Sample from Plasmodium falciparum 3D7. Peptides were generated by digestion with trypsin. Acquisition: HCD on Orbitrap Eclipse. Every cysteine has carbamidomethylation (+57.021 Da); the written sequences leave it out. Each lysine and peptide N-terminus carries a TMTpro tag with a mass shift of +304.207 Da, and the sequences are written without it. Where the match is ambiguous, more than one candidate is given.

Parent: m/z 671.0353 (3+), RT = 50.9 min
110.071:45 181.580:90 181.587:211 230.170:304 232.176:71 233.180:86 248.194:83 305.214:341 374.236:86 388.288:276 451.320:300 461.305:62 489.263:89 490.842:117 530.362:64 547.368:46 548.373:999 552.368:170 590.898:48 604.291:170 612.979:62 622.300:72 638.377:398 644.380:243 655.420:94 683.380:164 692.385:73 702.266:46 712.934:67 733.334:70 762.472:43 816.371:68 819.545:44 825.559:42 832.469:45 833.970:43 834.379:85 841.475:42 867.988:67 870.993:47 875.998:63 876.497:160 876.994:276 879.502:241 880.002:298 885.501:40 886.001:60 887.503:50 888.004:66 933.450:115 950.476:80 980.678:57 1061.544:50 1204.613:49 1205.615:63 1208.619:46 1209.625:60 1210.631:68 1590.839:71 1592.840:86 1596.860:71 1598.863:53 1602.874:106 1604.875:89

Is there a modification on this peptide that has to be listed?
Yes, the following: phosphorylation on S1.

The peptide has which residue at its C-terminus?
Lysine, K.

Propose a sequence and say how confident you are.
S[Phospho]DDETVKPK, very high

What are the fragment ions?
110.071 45 n/a
181.580 90 n/a
181.587 211 n/a
230.170 304 n/a
232.176 71 n/a
233.180 86 n/a
248.194 83 n/a
305.214 341 tag ion
374.236 86 n/a
388.288 276 n/a
451.320 300 y1
461.305 62 n/a
489.263 89 b2-H3PO4
490.842 117 y3(2+)
530.362 64 y2-H2O
547.368 46 n/a
548.373 999 y2
552.368 170 n/a
590.898 48 y5(2+)
604.291 170 b3-H3PO4
612.979 62 n/a
622.300 72 n/a
638.377 398 p-H3PO4(3+)
644.380 243 n/a
655.420 94 y6(2+)
683.380 164 b7-H3PO4(2+)
692.385 73 n/a
702.266 46 b3
712.934 67 y7(2+)
733.334 70 b4-H3PO4
762.472 43 internal ETVK
816.371 68 n/a
819.545 44 n/a
825.559 42 n/a
832.469 45 n/a
833.970 43 n/a
834.379 85 b5-H3PO4
841.475 42 n/a
867.988 67 n/a
870.993 47 n/a
875.998 63 n/a
876.497 160 n/a
876.994 276 n/a
879.502 241 n/a
880.002 298 n/a
885.501 40 n/a
886.001 60 n/a
887.503 50 n/a
888.004 66 n/a
933.450 115 b6-H3PO4
950.476 80 n/a
980.678 57 y3
1061.544 50 n/a
1204.613 49 n/a
1205.615 63 n/a
1208.619 46 n/a
1209.625 60 n/a
1210.631 68 n/a
1590.839 71 n/a
1592.840 86 n/a
1596.860 71 n/a
1598.863 53 n/a
1602.874 106 n/a
1604.875 89 n/a

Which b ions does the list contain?
b3.

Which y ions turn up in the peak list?
y1, y2, y3, y5, y6 and y7.

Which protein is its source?
Serine/arginine-rich splicing factor 4 (PF3D7_1022400, Q8IJI0), residues 438 to 446.